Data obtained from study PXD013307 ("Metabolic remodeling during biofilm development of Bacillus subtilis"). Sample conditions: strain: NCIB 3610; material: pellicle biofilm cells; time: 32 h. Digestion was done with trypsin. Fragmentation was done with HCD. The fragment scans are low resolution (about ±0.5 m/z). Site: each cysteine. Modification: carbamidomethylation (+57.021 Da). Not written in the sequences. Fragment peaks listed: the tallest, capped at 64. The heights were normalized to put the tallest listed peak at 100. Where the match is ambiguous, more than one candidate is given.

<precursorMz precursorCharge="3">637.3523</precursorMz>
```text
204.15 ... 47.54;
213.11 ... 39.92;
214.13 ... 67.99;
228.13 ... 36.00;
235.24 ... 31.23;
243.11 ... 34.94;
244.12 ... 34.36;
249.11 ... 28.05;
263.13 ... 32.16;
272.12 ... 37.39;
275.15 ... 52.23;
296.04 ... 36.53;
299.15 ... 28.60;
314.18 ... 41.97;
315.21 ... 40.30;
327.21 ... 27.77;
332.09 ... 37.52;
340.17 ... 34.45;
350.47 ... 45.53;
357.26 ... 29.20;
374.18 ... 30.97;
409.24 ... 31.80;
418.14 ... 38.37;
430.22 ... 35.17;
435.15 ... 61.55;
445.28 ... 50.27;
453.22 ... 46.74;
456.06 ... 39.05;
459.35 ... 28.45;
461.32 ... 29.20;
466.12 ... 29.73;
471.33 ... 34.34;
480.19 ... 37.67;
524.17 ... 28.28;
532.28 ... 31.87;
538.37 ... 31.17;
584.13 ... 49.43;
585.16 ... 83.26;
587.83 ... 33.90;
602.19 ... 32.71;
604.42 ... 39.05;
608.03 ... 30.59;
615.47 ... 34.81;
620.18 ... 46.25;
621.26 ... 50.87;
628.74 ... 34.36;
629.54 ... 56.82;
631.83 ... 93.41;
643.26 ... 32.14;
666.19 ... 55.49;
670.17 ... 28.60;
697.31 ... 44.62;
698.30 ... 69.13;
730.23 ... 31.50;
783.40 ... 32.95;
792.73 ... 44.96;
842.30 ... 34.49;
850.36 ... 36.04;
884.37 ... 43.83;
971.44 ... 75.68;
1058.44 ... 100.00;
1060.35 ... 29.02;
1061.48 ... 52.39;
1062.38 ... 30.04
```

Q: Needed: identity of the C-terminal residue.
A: Lysine [K].

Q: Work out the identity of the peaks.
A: 204.15 y2 +GK, 275.15 y3 +A, 730.23 y7, 430.22 y8^2 +K, 971.44 y9 +I, 629.54 y12^2 +NGD, 792.73 y14^2 +YY, 842.30 y15^2 +V, 228.13 b2 +VK, 327.21 b3 +V, 461.32 b8-18^2, 299.15 a3

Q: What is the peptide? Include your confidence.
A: VKVYYNGDIKENVLAGK (0.99)